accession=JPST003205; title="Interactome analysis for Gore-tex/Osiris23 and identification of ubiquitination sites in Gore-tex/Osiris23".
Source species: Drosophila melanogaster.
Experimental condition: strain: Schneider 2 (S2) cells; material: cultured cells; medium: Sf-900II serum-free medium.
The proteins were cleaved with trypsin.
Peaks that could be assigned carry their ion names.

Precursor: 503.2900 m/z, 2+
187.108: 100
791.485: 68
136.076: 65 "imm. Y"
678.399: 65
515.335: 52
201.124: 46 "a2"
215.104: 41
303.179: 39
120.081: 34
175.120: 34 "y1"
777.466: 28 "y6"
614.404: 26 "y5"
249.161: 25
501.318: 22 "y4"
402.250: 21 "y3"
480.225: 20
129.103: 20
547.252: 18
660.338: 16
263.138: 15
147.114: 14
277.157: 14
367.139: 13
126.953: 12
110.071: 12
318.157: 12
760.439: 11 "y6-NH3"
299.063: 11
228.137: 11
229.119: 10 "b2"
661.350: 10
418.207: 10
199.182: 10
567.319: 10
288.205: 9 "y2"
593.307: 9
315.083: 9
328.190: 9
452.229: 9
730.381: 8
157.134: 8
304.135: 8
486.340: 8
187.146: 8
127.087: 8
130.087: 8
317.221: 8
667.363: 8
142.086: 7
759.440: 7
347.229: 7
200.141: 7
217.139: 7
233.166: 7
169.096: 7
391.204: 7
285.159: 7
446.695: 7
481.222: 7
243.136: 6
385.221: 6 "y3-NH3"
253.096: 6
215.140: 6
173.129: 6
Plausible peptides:
  DLYIVNLR: high
Molecular formula: C46H76N12O13
Monoisotopic mass: 1004.5655 Da
Error: -0.0 ppm
Intensity explained: 24%
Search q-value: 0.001
Protein match: Nucleoporin seh1 (Nup44A, Q7K2X8)
Order not fixed by the main ion series: D1-L2